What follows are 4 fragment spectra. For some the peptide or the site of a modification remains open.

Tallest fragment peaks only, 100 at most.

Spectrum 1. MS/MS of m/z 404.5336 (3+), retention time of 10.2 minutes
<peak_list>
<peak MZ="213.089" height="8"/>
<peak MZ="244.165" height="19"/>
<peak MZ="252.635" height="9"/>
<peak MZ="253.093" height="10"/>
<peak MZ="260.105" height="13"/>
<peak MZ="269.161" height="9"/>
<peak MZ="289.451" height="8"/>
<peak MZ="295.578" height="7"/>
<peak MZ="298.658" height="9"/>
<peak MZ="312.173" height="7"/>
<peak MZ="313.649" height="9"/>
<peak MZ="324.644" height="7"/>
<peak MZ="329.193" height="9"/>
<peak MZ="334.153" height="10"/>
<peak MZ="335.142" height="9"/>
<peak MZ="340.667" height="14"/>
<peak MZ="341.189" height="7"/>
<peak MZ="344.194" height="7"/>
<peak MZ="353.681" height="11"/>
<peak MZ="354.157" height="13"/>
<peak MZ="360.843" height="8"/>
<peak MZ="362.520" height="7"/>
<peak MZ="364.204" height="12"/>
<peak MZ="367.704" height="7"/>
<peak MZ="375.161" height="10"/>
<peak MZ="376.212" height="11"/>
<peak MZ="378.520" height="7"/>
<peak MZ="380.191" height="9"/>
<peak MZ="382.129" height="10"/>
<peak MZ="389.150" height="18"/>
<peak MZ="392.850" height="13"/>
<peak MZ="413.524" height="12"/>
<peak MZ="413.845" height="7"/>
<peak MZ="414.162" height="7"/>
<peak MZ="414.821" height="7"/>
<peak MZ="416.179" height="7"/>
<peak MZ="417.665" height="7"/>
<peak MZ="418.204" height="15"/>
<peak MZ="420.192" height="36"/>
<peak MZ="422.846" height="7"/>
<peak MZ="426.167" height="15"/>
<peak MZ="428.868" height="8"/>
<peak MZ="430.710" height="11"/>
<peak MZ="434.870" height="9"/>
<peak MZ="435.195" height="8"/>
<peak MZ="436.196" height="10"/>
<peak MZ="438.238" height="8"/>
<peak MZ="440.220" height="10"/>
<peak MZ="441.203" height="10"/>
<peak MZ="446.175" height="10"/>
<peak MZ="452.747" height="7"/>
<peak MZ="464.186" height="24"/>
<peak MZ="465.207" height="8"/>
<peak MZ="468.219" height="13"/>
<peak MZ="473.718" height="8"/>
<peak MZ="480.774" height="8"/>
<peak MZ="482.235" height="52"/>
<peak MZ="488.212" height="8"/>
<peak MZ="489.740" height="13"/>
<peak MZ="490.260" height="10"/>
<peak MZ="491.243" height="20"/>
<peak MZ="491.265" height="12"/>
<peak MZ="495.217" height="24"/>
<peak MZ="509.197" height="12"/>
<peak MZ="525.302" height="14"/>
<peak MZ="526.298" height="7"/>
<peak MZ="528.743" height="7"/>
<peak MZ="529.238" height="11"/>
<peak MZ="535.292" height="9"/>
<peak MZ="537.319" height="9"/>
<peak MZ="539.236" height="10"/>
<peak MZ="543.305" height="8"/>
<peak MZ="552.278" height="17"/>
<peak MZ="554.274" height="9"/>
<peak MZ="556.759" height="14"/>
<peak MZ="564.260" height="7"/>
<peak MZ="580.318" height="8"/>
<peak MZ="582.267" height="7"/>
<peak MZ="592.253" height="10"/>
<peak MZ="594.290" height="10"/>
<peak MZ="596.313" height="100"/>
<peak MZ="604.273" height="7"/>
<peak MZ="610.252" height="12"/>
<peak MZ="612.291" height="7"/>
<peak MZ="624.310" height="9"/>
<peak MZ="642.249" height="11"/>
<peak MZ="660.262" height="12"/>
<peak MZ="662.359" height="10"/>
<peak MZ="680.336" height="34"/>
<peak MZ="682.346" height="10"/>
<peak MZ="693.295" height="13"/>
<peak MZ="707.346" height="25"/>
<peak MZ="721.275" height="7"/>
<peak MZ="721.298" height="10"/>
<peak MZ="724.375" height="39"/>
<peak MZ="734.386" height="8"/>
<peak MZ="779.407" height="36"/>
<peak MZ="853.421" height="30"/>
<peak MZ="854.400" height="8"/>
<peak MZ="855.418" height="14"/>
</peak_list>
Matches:
1. VMQEQGTH(cam)PK	90%
Identified fragments:
  596.313 y5
  482.235 y8-18^2+
  724.375 y6
  853.421 y7
  707.346 y6-17
  491.243 y8^2+
  244.165 y2
  389.150 int MQE
  418.204 y7-18^2+
  556.759 y9^2+
  353.681 y6-18^2+
  298.658 y5^2+
  438.238 y3
  488.212 b4
  416.179 int EQGT

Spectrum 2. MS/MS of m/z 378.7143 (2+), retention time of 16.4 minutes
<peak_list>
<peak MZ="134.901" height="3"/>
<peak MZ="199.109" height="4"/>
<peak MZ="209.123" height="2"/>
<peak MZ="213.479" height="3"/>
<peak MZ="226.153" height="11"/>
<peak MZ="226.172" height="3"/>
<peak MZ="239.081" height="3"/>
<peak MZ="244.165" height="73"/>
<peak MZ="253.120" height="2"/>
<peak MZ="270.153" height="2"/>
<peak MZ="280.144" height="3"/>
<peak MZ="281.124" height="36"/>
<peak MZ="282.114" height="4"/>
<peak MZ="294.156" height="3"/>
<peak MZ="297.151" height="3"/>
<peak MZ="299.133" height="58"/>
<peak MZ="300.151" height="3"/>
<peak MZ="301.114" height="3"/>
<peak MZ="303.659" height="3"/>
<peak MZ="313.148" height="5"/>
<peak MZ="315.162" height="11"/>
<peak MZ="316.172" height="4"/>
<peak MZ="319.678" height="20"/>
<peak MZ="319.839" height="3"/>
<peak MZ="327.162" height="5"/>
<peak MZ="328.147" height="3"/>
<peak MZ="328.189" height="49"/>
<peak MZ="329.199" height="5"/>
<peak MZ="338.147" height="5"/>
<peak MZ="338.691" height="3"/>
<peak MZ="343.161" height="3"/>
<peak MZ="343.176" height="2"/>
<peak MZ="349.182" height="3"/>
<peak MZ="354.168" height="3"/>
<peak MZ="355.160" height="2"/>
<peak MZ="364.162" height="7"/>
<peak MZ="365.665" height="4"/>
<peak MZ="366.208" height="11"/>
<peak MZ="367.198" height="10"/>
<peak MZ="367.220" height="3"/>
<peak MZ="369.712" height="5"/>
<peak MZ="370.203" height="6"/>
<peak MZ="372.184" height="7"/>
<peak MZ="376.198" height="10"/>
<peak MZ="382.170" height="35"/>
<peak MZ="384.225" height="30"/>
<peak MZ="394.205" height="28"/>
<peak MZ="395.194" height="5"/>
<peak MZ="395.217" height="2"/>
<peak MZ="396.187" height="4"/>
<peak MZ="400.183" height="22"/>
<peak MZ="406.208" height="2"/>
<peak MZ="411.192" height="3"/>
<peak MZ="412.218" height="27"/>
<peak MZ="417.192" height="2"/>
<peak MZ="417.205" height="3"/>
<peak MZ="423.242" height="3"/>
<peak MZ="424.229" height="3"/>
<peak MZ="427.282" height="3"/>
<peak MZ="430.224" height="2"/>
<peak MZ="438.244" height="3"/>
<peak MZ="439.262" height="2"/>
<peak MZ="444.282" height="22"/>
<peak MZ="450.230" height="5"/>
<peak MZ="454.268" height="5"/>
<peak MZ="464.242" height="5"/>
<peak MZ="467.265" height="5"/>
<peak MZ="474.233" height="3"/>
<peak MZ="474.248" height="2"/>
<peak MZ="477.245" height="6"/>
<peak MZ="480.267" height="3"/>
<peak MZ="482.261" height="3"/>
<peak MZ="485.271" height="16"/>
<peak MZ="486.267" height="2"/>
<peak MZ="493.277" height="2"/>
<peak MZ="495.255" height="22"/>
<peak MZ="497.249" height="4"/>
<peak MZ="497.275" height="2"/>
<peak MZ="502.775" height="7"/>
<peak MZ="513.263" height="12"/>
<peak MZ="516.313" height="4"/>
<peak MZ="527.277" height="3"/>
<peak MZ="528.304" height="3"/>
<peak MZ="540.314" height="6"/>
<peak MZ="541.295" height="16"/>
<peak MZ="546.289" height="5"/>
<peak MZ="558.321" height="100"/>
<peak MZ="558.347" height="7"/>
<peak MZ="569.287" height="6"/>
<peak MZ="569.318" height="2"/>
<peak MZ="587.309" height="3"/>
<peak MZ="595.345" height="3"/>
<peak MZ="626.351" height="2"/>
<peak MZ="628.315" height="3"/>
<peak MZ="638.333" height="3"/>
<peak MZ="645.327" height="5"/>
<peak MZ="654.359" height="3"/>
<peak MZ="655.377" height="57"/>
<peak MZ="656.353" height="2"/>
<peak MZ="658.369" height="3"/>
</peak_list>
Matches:
1. TPNSIPK	95%
Identified fragments:
  558.321 y5
  244.165 y2
  299.133 int PNS
  655.377 y6
  328.189 y6^2+
  281.124 int PNS-18
  382.170 b4-18
  412.218 int PNSI
  444.282 y4
  495.255 b5-18
  400.183 b4
  319.678 y6-17^2+
  485.271 a5
  541.295 y5-17
  513.263 b5
  315.162 int NSI
  226.153 y2-18
  372.184 a4
  370.203 prec-17^2+
  540.314 y5-18
  369.712 prec-18^2+
  313.148 b3
  199.109 b2

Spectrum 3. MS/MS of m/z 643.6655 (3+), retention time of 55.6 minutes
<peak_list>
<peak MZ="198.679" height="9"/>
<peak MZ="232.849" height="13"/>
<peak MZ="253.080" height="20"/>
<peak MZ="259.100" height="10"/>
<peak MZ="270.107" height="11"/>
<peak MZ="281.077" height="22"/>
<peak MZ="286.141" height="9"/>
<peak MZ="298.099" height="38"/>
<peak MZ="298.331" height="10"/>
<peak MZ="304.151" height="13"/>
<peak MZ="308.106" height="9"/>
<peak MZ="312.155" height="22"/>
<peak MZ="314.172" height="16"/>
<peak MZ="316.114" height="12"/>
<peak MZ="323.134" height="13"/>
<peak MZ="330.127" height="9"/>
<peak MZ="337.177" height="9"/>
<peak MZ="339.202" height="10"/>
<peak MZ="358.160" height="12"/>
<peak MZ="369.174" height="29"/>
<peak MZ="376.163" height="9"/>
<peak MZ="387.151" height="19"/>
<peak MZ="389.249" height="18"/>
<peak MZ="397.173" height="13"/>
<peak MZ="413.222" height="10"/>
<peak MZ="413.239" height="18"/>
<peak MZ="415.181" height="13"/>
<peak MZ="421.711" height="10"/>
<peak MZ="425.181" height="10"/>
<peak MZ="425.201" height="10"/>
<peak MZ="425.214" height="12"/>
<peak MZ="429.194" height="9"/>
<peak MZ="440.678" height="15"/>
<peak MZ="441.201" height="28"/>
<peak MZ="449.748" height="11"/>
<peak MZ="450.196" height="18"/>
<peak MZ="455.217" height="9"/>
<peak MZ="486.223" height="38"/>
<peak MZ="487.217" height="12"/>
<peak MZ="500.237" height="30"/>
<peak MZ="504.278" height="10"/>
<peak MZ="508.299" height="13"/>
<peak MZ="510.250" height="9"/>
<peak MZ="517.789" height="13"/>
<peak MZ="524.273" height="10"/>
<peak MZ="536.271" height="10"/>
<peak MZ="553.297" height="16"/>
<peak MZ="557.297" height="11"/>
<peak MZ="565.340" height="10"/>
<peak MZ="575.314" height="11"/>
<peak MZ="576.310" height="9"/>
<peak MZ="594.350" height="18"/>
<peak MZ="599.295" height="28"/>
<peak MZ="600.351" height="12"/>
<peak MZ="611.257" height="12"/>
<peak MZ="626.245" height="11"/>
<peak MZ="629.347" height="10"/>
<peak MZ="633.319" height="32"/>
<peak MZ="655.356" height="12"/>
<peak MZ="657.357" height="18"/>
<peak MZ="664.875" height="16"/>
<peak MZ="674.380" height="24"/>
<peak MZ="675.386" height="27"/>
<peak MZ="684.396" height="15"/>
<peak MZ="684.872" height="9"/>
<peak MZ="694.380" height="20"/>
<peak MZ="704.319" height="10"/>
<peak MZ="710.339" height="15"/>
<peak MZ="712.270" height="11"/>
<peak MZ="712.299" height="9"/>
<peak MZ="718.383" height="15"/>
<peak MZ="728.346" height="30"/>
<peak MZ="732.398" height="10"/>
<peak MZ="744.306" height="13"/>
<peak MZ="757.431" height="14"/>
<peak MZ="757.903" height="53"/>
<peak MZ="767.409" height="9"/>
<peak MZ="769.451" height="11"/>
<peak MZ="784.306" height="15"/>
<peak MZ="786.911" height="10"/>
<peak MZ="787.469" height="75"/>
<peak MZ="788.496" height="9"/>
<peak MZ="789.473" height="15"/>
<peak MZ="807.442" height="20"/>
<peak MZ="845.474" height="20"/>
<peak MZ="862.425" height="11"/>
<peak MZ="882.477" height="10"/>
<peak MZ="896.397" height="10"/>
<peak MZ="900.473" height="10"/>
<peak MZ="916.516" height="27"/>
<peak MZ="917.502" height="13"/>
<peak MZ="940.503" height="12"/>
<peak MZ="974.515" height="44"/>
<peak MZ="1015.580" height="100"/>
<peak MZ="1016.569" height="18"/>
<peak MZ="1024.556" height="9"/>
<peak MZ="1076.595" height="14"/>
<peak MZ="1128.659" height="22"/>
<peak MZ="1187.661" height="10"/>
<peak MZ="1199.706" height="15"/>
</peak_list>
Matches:
1. EE(cam)VGEEAIVELVENGKK	50%
2. (cam)-EEVGEEAIVELVENGKK	30%
3. E(cam)EVGEEAIVELVENGKK	10%
Identified fragments (top candidate):
  1015.580 y9
  787.469 y7
  757.903 y14^2+
  298.099 b2-18
  916.516 y8
  674.380 y6
  1128.659 y10
  807.442 y15^2+
  387.151 int GEEA
  657.357 y6-17
  413.239 int EAIV
  314.172 int EAI
  664.875 y12^2+
  1199.706 y11
  415.181 b3
  397.173 b3-18
  508.299 y9^2+
  600.351 y11^2+
  316.114 b2
  575.314 y5
  712.270 b6-18
  557.297 y5-18
  769.451 y7-18
  449.748 y8-18^2+
  900.473 y16^2+
  896.397 b8-18
  286.141 int VGE
  330.127 int EEA

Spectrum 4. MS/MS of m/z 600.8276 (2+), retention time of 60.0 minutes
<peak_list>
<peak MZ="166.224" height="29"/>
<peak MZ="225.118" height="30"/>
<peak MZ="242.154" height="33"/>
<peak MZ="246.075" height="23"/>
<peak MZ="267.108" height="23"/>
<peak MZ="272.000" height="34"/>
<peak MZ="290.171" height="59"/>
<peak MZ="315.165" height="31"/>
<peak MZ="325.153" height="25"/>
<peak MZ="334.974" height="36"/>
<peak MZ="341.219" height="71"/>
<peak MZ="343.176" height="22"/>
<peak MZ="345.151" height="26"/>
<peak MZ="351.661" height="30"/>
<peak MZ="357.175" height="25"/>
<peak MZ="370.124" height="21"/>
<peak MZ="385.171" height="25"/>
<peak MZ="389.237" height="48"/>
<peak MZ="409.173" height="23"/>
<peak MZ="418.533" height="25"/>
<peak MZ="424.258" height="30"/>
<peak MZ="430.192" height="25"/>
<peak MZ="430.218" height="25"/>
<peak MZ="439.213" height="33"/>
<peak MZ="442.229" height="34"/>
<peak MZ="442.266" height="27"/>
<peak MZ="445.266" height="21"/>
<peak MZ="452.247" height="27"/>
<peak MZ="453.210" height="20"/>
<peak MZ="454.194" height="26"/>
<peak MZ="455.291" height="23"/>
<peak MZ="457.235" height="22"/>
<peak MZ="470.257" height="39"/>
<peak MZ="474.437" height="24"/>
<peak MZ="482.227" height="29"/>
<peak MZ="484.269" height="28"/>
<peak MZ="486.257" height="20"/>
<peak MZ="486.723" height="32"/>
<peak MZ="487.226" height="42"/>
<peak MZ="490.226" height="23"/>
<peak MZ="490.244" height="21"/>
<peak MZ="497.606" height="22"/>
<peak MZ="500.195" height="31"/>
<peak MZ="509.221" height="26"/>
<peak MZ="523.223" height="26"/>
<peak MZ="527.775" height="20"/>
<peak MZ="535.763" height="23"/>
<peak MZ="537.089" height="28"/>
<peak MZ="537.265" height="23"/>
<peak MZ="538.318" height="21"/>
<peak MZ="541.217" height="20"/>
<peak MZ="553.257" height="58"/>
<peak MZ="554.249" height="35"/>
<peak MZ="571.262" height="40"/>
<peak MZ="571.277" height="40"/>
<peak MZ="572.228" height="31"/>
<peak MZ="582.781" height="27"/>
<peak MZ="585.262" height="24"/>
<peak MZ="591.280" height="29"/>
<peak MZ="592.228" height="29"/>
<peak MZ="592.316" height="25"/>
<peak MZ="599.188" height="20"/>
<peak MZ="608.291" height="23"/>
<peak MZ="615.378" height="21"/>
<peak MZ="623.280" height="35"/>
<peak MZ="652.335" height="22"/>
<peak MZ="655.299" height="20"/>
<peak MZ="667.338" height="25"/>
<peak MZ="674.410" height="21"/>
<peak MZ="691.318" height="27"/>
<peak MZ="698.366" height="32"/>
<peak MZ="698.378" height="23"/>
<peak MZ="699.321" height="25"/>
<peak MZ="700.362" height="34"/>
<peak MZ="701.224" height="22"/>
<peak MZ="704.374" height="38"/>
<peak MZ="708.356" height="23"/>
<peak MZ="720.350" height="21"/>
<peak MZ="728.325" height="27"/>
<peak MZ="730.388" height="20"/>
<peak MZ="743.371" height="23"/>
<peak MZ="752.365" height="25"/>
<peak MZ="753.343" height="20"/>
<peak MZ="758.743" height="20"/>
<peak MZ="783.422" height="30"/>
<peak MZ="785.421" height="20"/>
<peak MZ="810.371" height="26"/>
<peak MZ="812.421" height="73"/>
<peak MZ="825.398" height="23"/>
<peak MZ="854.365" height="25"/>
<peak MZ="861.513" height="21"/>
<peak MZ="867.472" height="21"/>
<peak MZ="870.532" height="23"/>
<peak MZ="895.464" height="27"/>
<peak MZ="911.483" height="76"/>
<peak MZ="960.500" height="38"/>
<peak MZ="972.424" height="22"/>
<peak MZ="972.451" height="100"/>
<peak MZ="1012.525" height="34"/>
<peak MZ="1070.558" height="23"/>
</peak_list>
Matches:
1. LQVELDNVTGL	99%
Identified fragments:
  911.483 b8
  812.421 b7
  341.219 b3
  290.171 y3
  389.237 y4
  470.257 b4
  1012.525 b9
  242.154 b2
  698.366 b6
  452.247 b4-18
  442.266 a4
  592.316 prec-17^2+
  1070.558 y10-17
  486.257 y5-17

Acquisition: Source species: Homo sapiens. The digesting enzyme was trypsin.